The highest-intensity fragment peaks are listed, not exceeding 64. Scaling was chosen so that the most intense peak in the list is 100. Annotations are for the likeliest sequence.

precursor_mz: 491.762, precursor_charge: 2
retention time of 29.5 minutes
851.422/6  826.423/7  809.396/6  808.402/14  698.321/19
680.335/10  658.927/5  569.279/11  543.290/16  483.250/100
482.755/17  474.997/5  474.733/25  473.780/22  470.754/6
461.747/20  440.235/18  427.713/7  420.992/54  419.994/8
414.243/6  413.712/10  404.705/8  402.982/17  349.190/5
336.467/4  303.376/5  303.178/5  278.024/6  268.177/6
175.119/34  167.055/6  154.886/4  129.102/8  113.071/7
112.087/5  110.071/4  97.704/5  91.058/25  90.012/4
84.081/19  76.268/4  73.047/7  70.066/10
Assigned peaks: y1 +R = 175.119, y2 +Q = 303.178, y3 +H = 440.235, y4 +E = 569.279, y5 +E = 698.321, y6^2+ +R = 427.713, b3 +KRE = 414.243, b4 +E = 543.290, b5 +H = 680.335, b6 +Q = 808.402, b6^2+ = 404.705, b2-NH3 = 268.177, prec-H2O^2+ = 482.755, prec-NH3^2+ = 483.250, imm(K-NH3) = 84.081, imm(H) = 110.071, imm(R-NH3) = 112.087
First choice: KREEHQR (high, 99%)
Elemental formula: C39H67N17O13
Intensity explained: 50%
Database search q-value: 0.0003

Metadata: Organism(s): Homo sapiens. Adenoviral overexpression of Flag-cFeimin in HSkMC, 48 h differentiation, anti-DYKDDDK agarose pull-down, Coomassie SDS-PAGE, gel regions 50-75 kDa and 75-150 kDa excised for in-gel digestion and LC-MS/MS on Orbitrap Fusion. Sample conditions: strain: HSkMC; material: skeletal muscle cells; genotype: overexpression of Flag-tagged cFeimin; treatment: adenoviral infection; bait Flag-cFeimin; time: 48 h differentiation; extract: anti-Flag (DYKDDDK) agarose pull-down; fraction: gel region 75-150 kDa. The peptides result from digestion with trypsin. Fragmentation: HCD; instrument: Orbitrap Fusion.